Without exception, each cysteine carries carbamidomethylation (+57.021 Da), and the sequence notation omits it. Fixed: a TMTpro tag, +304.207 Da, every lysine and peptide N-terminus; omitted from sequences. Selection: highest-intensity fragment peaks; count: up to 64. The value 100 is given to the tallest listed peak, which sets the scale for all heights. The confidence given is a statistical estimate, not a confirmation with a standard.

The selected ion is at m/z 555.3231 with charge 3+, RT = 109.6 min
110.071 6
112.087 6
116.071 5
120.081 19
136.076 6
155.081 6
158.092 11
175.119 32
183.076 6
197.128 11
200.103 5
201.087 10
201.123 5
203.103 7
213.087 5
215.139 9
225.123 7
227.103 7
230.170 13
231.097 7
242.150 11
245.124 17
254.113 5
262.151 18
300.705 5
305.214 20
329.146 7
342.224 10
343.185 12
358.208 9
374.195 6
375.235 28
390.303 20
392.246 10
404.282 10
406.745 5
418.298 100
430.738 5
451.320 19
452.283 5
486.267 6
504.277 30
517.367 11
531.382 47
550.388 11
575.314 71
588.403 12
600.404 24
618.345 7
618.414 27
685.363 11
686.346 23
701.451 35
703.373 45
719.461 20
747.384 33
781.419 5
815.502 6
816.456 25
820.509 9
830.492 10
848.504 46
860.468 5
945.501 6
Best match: LLSTELQAELSR
Assignment confidence: 99%
Molecular formula: C66[13C]7H127N17[15N]2O24; Calculated monoisotopic mass: 1662.9477 Da; Intensity explained: 75%; Cleavages seen: 11 of 11; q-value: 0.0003; Source protein: Protein canopy homolog 4 (CNPY4, Q8N129); Protein's organism: Homo sapiens
Fragment assignments: 175.119 y1; 262.151 y2; 375.235 y3; 504.277 y4; 575.314 y5; 703.373 y6; 816.456 y7; 945.501 y8; 418.298 b1; 531.382 b2; 618.414 b3; 719.461 b4; 848.504 b5; 158.092 y1-NH3; 245.124 y2-NH3; 358.208 y3-NH3; 486.267 y4-H2O; 685.363 y6-H2O; 686.346 y6-NH3; 343.185 y6-H2O++; 600.404 b3-H2O; 701.451 b4-H2O; 830.492 b5-H2O; 390.303 a1; 820.509 a5; 183.076 AE-H2O internal; 200.103 QA internal; 201.087 AE internal; 201.123 LS internal; 203.103 TE-CO internal; 213.087 TE-H2O internal; 231.097 TE internal; 242.150 LQ internal; 329.146 QAE internal; 112.087 imm R-NH3; 305.214 tag ion

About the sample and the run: Taxonomy: Homo sapiens. Cleavage enzyme: trypsin. The instrument was Orbitrap Exploris 480, and the fragmentation method was HCD.